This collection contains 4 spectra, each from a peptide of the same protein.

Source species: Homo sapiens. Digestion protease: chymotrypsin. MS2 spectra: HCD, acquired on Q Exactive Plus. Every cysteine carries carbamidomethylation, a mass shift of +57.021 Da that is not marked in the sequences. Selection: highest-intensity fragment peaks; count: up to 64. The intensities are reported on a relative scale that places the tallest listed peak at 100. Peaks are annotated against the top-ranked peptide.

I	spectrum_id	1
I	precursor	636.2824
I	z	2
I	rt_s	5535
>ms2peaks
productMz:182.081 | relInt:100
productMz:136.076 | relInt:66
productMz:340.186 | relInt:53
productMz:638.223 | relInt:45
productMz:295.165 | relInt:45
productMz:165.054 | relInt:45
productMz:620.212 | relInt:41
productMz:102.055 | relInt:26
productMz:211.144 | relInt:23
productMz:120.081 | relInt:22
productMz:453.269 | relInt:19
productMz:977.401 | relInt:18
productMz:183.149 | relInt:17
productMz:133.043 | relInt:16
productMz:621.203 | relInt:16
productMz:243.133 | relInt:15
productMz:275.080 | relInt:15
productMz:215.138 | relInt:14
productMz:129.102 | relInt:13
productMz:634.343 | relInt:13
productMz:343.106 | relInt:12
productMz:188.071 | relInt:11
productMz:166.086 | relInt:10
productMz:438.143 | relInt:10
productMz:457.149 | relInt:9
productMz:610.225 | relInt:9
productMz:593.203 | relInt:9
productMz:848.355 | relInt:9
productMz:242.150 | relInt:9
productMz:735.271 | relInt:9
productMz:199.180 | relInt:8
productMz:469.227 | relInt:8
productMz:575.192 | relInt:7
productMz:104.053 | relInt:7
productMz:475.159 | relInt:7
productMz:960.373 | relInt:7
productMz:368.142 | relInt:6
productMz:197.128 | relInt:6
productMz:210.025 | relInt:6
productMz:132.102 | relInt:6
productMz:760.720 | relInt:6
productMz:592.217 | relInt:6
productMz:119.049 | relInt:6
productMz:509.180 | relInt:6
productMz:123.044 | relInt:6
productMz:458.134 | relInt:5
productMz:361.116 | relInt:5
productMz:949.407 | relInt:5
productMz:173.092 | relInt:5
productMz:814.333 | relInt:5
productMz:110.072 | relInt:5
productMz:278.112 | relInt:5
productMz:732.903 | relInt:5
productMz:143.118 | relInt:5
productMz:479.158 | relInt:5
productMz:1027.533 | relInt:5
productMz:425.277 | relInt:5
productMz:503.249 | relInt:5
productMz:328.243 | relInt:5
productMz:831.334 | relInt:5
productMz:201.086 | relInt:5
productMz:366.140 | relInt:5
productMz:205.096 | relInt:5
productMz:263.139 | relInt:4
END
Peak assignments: 102.055 = a1+, 133.043 = Imm-C(cam), 136.076 = Imm-Y, 173.092 = a2+, 182.081 = y1+, 183.149 = int(PL-CO), 201.086 = b2+, 211.144 = int(PL), 215.138 = int(LE-CO), 243.133 = int(LE), 275.080 = int(CN), 278.112 = int(NY), 295.165 = y2+, 340.186 = int(PLE), 343.106 = b3-H2O+, 361.116 = b3+, 438.143 = int(CNY), 453.269 = int(PLEL), 457.149 = b4-H2O+, 458.134 = b4-NH3+, 475.159 = b4+, 503.249 = int(YPLE), 509.180 = int(ACNY), 610.225 = a5+, 620.212 = b5-H2O+, 634.343 = y5+, 638.223 = b5+, 735.271 = b6+, 831.334 = b7-NH3+, 848.355 = b7+, 949.407 = a8+, 960.373 = b8-NH3+, 977.401 = b8+
Candidate: EACNYPLELY
Confidence in the match: 0.99

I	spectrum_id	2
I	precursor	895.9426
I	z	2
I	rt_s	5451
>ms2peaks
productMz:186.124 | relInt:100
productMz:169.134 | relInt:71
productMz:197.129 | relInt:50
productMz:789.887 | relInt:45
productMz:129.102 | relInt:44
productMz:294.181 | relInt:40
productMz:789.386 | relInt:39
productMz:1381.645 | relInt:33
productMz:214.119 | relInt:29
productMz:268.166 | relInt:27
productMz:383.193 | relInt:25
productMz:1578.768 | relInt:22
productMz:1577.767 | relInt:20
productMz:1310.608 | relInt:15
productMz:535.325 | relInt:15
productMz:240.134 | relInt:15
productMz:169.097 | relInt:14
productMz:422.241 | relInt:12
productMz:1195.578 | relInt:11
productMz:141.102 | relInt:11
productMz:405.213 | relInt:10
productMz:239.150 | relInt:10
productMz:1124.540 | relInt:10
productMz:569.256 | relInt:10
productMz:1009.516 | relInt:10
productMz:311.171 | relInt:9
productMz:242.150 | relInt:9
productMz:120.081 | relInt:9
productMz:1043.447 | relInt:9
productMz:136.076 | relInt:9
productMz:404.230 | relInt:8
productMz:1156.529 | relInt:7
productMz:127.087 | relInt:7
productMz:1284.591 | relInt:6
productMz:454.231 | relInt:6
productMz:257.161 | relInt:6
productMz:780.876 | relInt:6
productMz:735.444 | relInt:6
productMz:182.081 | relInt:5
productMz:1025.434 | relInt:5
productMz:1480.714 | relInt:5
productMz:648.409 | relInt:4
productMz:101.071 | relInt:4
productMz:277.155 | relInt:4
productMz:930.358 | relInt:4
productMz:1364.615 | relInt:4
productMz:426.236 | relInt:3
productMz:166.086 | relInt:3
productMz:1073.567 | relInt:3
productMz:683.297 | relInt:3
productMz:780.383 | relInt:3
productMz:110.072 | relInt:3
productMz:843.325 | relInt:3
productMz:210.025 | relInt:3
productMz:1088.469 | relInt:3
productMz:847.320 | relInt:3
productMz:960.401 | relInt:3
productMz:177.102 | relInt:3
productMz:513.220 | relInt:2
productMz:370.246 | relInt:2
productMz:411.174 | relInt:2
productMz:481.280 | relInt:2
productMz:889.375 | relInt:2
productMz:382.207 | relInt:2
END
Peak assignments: 101.071 = Imm-Q, 120.081 = Imm-F, 166.086 = y1+, 169.134 = int(VP-CO), 186.124 = a2+, 197.129 = int(VP), 214.119 = b2+, 242.150 = int(LQ), 257.161 = int(QK), 268.166 = int(PVA), 277.155 = y2-NH3+, 294.181 = y2+, 311.171 = b3+, 370.246 = int(LQK), 383.193 = int(PVAD), 404.230 = y3-H2O+, 405.213 = y3-NH3+, 422.241 = y3+, 454.231 = int(PVADA), 481.280 = b5+, 535.325 = y4+, 569.256 = int(PVADAD), 648.409 = y5+, 735.444 = y6+, 780.383 = y14-H2O++, 780.876 = y14-NH3++, 789.386 = y14++, 789.887 = y14++ iso1, 1009.516 = y8+, 1124.540 = y9+, 1195.578 = y10+, 1310.608 = y11+, 1364.615 = y12-NH3+, 1381.645 = y12+, 1480.714 = y13+, 1577.767 = y14+, 1578.768 = y14+ iso1
Candidate: NVPVADADNCSLLQKF
Confidence in the match: 0.99

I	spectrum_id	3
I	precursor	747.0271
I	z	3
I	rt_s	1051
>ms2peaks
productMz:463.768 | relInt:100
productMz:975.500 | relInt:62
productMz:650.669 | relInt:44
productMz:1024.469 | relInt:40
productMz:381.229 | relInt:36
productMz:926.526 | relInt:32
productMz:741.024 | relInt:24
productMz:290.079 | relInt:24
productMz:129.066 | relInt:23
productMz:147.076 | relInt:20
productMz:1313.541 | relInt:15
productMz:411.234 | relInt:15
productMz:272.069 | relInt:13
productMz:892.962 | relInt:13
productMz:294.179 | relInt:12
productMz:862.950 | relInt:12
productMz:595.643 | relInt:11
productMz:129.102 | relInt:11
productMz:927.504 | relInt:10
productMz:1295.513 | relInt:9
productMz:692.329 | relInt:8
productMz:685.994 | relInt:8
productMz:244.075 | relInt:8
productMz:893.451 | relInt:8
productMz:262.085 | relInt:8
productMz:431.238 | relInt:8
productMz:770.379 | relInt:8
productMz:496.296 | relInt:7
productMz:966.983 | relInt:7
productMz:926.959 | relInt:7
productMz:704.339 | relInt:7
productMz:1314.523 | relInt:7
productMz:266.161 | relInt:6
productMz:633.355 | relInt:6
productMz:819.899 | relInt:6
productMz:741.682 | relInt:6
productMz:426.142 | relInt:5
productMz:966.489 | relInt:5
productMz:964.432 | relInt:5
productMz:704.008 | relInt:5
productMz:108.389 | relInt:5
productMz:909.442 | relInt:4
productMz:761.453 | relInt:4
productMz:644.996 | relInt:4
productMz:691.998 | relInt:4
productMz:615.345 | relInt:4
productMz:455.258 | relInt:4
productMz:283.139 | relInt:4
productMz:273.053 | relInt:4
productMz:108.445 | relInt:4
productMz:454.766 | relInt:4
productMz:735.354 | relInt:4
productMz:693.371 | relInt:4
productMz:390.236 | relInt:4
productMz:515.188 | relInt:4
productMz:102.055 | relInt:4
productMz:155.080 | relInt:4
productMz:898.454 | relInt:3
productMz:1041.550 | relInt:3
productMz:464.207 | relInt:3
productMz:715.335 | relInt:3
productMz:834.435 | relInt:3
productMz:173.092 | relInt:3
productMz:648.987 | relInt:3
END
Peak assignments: 102.055 = a1+, 129.066 = int(GA), 155.080 = int(PG), 262.085 = a2+, 266.161 = int(KH), 272.069 = b2-H2O+, 283.139 = int(GPQ), 290.079 = b2+, 294.179 = y2+, 411.234 = int(KGPQ), 426.142 = b4-H2O+, 431.238 = y3+, 455.258 = y7-NH3++, 463.768 = y7++, 496.296 = int(PRNK), 515.188 = b5+, 633.355 = int(PRNKH), 650.669 = y18+++, 704.008 = y19+++, 704.339 = y19+++ iso1, 741.024 = parent-H2O+++, 761.453 = int(PRNKHK), 770.379 = y13++, 834.435 = y14++, 862.950 = y15++, 898.454 = y16++, 926.526 = y7+, 926.959 = y17++, 964.432 = b10-H2O+, 966.489 = y18-H2O++, 966.983 = y18-NH3++, 975.500 = y18++, 1041.550 = y8+, 1295.513 = b13-H2O+, 1313.541 = b13+
Candidate: ECPGAGKGPQTDDPRNKHKF
Confidence in the match: 0.99

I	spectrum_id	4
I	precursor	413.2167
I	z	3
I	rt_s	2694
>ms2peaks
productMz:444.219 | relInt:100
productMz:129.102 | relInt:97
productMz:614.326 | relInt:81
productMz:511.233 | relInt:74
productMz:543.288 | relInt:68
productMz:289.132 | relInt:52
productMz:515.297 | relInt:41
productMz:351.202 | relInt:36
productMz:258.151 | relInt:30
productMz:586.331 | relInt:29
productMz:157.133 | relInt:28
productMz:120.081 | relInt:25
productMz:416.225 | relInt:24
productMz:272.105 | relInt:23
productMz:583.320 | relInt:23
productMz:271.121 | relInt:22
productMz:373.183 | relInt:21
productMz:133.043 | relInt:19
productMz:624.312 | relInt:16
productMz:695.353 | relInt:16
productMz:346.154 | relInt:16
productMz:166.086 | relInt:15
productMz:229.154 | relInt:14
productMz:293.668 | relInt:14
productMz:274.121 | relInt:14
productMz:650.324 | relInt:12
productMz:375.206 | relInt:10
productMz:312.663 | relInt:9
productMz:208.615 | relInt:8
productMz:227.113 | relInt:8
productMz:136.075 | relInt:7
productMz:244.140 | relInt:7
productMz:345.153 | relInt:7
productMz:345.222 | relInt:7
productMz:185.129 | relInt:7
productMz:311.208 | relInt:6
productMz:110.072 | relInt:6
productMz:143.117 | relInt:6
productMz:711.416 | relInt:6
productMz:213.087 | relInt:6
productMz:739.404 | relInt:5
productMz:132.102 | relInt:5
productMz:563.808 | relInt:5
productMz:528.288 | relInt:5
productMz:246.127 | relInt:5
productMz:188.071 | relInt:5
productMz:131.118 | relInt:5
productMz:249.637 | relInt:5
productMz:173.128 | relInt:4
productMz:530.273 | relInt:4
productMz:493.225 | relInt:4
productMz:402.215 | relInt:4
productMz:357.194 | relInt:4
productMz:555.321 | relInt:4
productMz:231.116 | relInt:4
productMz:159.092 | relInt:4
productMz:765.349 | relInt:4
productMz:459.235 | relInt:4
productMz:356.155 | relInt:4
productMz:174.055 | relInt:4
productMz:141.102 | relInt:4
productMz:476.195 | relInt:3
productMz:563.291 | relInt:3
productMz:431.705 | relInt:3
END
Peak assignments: 120.081 = Imm-F, 133.043 = Imm-C(cam), 157.133 = int(AI-CO), 166.086 = y1+, 185.129 = int(AI), 227.113 = b2-NH3+, 244.140 = b2+, 246.127 = int(IC-CO), 274.121 = int(IC), 289.132 = int(CK), 312.663 = y5++, 346.154 = int(CKG), 351.202 = y3+, 356.155 = b3-NH3+, 373.183 = b3+, 402.215 = int(ICK), 416.225 = a4+, 444.219 = b4+, 459.235 = int(ICKG), 493.225 = y4-H2O+, 511.233 = y4+, 515.297 = a5+, 543.288 = b5+, 586.331 = a6+, 614.326 = b6+, 624.312 = y5+, 695.353 = y6+
Candidate: SREAVAICKGF
Confidence in the match: 0.99

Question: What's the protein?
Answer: Protein kinase C gamma type (PRKCG, P05129).

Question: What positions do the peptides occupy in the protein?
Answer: ECPGAGKGPQTDDPRNKHKF (84-103), NVPVADADNCSLLQKF (287-302), EACNYPLELY (303-312), SREAVAICKGF (579-589).

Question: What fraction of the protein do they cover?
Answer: Sequence coverage: 57/697 residues, 8%.